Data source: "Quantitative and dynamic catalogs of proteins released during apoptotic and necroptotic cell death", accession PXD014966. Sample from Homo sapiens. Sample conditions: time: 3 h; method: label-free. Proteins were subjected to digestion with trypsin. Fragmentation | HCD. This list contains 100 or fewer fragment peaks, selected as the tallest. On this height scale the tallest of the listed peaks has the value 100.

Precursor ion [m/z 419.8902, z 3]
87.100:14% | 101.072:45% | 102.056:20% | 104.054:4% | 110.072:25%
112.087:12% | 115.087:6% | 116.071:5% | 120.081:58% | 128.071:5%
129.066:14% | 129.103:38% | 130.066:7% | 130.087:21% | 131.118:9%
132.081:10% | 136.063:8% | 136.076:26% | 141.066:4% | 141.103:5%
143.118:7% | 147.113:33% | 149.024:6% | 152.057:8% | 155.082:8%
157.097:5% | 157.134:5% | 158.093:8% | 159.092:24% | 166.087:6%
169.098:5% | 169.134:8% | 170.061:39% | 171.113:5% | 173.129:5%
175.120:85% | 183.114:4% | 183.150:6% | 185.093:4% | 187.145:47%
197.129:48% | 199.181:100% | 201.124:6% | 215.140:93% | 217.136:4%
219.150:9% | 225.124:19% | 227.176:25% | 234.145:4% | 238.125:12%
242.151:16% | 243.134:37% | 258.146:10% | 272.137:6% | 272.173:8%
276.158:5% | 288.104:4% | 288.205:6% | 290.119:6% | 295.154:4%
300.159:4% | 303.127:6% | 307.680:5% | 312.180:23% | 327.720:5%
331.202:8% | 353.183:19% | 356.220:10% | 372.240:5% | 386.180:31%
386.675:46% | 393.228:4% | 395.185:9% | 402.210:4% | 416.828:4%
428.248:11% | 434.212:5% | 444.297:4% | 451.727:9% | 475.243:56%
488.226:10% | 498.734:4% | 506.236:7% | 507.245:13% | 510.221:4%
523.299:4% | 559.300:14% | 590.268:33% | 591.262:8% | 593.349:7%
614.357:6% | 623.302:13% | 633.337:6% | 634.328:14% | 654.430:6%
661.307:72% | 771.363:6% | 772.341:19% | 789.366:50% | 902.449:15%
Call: LLEIQADYHR (0.99)
PTMs: none
Elemental formula: C56H88N16O17
Explained intensity: 55%
Bond coverage: 8 of 9
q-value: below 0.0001
Observed mass: 1256.649 Da
Identified fragments: 101.07 -> Imm-Q; 102.06 -> Imm-E; 110.07 -> Imm-H; 112.09 -> Imm-R-NH3; 136.08 -> Imm-Y; 158.09 -> y1-NH3; 175.12 -> y1; 199.18 -> a2; 215.14 -> internal LE-CO; 225.12 -> internal LE-H2O; 227.18 -> b2; 238.13 -> y3++; 242.15 -> internal IQ; 243.13 -> internal LE; 295.15 -> y2-NH3; 312.18 -> y2; 356.22 -> b3; 386.18 -> y6-H2O++; 386.68 -> y6-NH3++; 395.19 -> y6++; 451.73 -> y7++; 475.24 -> y3; 507.25 -> y8-H2O++; 590.27 -> y4; 661.31 -> y5; 772.34 -> y6-NH3; 789.37 -> y6; 902.45 -> y7